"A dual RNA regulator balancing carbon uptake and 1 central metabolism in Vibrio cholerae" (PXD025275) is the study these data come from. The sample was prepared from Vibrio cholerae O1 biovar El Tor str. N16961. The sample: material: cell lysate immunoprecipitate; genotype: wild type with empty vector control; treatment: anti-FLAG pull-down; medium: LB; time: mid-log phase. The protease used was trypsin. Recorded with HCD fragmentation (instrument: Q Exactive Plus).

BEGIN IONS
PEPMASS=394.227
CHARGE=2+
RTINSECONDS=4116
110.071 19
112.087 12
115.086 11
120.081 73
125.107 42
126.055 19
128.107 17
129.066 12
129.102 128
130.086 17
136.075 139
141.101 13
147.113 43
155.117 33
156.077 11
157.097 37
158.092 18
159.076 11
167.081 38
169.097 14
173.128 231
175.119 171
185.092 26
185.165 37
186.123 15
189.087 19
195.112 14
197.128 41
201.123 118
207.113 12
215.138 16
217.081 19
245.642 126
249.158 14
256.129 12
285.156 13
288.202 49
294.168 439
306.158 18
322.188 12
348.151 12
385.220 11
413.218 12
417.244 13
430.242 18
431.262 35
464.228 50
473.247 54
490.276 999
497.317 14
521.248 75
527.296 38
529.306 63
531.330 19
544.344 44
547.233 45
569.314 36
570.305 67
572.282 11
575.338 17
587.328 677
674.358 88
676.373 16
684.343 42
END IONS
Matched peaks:
y1 175.119
y2 322.188
y4 490.276
y4^2 245.642
y5 587.328
y5^2 294.168
y6 674.358
b2 201.123
y1-NH3 158.092
y4-NH3 473.247
y5-NH3 570.305
a2 173.128
precursor-H2O^2 385.220
int(PA-CO) 141.101
int(SP-CO) 157.097
int(SP-H2O) 167.081
int(PA) 169.097
int(SP) 185.092
int(PP) 195.112
int(PPAF) 413.218
imm(R-NH3) 112.087
imm(F) 120.081
Interpretation: LSPPAFR
Reliability: 99%
Modifications: none
Molecular formula: C37H58N10O9
Explained intensity: 71%
Bond coverage: 5 of 6
Organism: Vibrio cholerae
Neutral mass: 786.439 Da
Residues whose order the peaks leave open: P4-A5